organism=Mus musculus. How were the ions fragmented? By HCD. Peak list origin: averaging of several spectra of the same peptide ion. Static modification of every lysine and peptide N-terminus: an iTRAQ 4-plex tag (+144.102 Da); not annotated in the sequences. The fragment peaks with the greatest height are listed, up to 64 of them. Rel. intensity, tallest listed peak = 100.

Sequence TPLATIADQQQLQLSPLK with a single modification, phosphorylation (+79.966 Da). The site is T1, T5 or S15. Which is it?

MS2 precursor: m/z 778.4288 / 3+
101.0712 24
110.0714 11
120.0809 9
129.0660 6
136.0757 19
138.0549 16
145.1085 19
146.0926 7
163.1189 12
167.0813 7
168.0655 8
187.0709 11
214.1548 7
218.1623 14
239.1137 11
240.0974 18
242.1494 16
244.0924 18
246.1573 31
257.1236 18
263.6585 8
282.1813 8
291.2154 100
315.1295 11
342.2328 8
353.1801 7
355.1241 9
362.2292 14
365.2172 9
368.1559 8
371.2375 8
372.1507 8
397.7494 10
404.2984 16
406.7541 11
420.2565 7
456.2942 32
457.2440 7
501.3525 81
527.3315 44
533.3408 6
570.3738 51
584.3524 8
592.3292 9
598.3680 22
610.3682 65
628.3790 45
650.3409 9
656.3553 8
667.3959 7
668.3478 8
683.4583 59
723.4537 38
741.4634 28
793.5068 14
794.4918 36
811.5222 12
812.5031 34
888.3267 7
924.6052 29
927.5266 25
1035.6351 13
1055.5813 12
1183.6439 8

Looking at b5 at 628.3790, b6 at 741.4634 and b8 at 927.5266, the match is with S15, not with T5. Placement on S15 fits b1 at 246.1573, b3 at 456.2942 and b5 at 628.3790; placement on T1 does not. The modification is placed on S15, which gives TPLATIADQQQLQLS(ph)PLK.

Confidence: secure, 99%
Peak assignments: 101.07 (imm Q), 145.11 (cleaved tag), 187.07 (int AD), 214.15 (int QL-CO), 218.16 (a1), 242.15 (int QL), 244.09 (int DQ), 246.16 (b1), 257.12 (int QQ), 282.18 (int PLA), 291.22 (y1), 315.13 (int ADQ), 342.23 (y5-H3PO4^2), 372.15 (int DQQ), 404.30 (y2), 456.29 (b3), 501.35 (y3), 527.33 (b4), 570.37 (y4-H3PO4), 610.37 (b5-H2O), 628.38 (b5), 650.34 (y4-H2O), 668.35 (y4), 683.46 (y5-H3PO4), 723.45 (b6-H2O), 741.46 (b6), 794.49 (b7-H2O), 811.52 (y6-H3PO4), 812.50 (b7), 924.61 (y7-H3PO4), 927.53 (b8), 1055.58 (b9), 1183.64 (b10)